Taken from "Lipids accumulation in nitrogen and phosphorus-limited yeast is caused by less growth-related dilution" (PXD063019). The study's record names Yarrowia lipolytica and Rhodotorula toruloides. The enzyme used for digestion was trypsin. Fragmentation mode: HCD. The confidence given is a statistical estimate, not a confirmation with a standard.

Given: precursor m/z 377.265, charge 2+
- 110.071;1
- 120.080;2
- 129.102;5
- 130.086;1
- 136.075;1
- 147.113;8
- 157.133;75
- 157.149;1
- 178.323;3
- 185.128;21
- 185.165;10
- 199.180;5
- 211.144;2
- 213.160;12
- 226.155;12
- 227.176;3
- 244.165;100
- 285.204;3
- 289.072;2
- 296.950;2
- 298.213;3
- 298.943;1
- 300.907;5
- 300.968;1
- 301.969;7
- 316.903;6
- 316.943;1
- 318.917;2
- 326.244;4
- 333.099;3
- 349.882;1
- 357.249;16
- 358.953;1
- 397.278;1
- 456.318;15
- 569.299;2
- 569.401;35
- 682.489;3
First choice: ALLVIPK
Estimated confidence: 99%
Modified residues: none; Elemental formula: C37H68N8O8; Calculated monoisotopic mass: 752.5160 Da; Matched intensity: 89%; Cleavages seen: 6 of 6; Measured neutral mass: 752.515 Da
Interpreted peaks: 129.102 y1-H2O | 130.086 y1-NH3 | 147.113 y1 | 157.133 a2 | 185.128 b2 | 185.165 internal-LV-CO | 199.180 internal-LL-CO | 211.144 internal-IP | 213.160 internal-LV | 226.155 y2-H2O | 227.176 internal-LL | 244.165 y2 | 285.204 y5^2 | 298.213 b3 | 326.244 internal-LLV | 357.249 y3 | 397.278 b4 | 456.318 y4 | 569.401 y5 | 682.489 y6